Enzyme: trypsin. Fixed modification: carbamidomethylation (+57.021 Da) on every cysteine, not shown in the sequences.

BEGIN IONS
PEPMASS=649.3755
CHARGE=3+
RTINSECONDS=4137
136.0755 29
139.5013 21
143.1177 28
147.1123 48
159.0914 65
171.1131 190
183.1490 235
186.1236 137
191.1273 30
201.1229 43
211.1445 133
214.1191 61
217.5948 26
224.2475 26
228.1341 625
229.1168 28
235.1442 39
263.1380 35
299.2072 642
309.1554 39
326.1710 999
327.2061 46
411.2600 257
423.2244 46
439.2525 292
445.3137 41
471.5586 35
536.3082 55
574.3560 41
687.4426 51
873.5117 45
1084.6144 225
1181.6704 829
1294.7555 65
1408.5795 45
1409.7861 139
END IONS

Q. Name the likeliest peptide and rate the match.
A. IGGVPLDLPPNWLEGLKK [99%]

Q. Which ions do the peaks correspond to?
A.
147.1123  y1
445.3137  y4
574.3560  y5
687.4426  y6
873.5117  y7
1084.6144  y9
1181.6704  y10
1294.7555  y11
1409.7861  y12
171.1131  b2
228.1341  b3
327.2061  b4
143.1177  a2
299.2072  a4
183.1490  internal PL-CO
201.1229  internal LD-CO
211.1445  internal PL
214.1191  internal GGV
229.1168  internal LD
309.1554  internal PPN
326.1710  internal PLD
423.2244  internal DLPP
439.2525  internal PLDL
536.3082  internal PLDLP
159.0914  imm W

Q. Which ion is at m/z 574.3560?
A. m/z 574.3560, ion y5, the last 5 residues (EGLKK), charge 1+.